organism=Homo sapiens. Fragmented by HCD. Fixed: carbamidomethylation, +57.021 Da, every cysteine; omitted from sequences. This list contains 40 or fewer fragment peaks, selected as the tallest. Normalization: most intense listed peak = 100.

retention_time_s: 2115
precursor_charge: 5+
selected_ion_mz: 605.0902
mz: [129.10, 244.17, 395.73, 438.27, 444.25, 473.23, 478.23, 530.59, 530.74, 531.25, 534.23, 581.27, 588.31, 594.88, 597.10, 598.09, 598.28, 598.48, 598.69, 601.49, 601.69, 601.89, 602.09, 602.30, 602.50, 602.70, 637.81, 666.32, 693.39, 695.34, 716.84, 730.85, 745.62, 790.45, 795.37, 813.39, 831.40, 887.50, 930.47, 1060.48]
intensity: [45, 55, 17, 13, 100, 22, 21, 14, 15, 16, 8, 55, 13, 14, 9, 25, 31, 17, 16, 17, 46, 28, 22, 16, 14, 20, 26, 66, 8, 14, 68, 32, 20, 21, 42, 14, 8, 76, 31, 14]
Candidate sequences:
1) KTMKDQALKDDDAETGLTDGEEKEEPK | very likely
Calculated monoisotopic mass: 3020.4132 Da | Cleavages seen: 9 of 26 | Protein's organism: Homo sapiens | Residues the ladder does not order: K1-D12, G20-E25, P26-K27
Peaks accounted for: y2 = 244.17; y8^2+ = 473.23; y9 = 1060.48; y9^2+ = 530.74; y10^2+ = 581.27; y11^2+ = 637.81; y12^2+ = 666.32; y13^2+ = 716.84; y13^3+ = 478.23; b12^2+ = 695.34; b13^2+ = 730.85; b14^2+ = 795.37; b14^3+ = 530.59; y1-H2O = 129.10; prec-H2O^5+ = 601.49; prec-NH3^5+ = 601.69; prec-NH3^5+ isotope = 601.89; prec-NH3^5+ 2nd isotope = 602.09